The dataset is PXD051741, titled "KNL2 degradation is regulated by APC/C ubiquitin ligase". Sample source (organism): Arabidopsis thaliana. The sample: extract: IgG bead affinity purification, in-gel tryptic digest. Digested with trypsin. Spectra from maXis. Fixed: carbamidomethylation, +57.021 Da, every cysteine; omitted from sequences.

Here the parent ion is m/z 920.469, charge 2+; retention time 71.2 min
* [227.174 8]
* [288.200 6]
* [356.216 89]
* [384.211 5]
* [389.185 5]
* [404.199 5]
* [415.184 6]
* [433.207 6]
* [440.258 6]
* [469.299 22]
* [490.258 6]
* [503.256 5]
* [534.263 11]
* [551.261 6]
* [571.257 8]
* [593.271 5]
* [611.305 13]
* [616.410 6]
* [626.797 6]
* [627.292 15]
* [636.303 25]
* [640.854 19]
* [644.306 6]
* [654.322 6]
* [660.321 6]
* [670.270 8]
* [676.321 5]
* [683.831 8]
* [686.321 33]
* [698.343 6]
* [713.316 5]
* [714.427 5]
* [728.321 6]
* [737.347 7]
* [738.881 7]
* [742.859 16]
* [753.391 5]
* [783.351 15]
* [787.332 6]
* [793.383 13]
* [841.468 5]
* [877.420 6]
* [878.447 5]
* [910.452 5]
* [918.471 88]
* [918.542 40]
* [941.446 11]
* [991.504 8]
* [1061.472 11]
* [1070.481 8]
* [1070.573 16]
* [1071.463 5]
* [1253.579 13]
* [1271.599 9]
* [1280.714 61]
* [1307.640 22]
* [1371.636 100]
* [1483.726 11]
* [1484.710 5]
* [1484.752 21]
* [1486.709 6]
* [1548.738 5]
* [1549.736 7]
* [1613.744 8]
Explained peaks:
- 534.263: y6
- 941.446: y9 +FLM[Oxidation]
- 1070.481: y10 +E
- 1371.636: y13 +PFG
- 686.321: y13^2+
- 1484.710: y14 +L
- 742.859: y14^2+
- 1613.744: y15 +E
- 227.174: b2 +LI
- 356.216: b3 +E
- 469.299: b4 +L
- 654.322: y13-CH4SO^2+
Leading candidate: LIELPFGEFLM[Oxidation]GSASGR
ID confidence: highly likely
Modified residues: oxidation on M11
Bonds covered: 6 of 16
Neutral mass: 1838.923 Da